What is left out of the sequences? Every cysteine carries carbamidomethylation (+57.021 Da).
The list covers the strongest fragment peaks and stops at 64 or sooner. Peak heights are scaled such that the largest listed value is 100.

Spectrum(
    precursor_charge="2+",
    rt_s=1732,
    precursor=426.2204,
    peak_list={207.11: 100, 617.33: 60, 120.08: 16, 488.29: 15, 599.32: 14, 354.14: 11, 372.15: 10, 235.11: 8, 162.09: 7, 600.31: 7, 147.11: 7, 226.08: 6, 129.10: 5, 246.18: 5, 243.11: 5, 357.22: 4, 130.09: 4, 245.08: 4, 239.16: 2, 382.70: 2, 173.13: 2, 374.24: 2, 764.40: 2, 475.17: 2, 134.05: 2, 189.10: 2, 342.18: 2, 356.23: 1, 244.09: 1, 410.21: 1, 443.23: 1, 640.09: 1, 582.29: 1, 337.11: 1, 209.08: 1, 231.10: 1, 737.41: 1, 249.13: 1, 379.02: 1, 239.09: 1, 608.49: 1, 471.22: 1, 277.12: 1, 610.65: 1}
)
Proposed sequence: SFENQVK, 0.99
Modified residues: none
Intensity explained: 87%
Protein: Intraflagellar transport protein 74 homolog (IFT74, Q96LB3)
Residues: 223-229
Residues the ladder does not order: none
Assigned peaks:
- 120.08: imm. F
- 129.10: y1-H2O
- 130.09: y1-NH3
- 147.11: y1
- 207.11: a2
- 226.08: internal EN-H2O
- 235.11: b2
- 243.11: internal NQ
- 244.09: internal EN
- 246.18: y2
- 249.13: internal FE-CO
- 277.12: internal FE
- 342.18: internal NQV
- 354.14: internal ENQ-H2O
- 356.23: y3-H2O
- 357.22: y3-NH3
- 372.15: internal ENQ
- 374.24: y3
- 382.70: y6²⁺
- 488.29: y4
- 599.32: y5-H2O
- 617.33: y5
- 764.40: y6

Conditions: Taxonomy: Homo sapiens. Method used for fragmentation: HCD.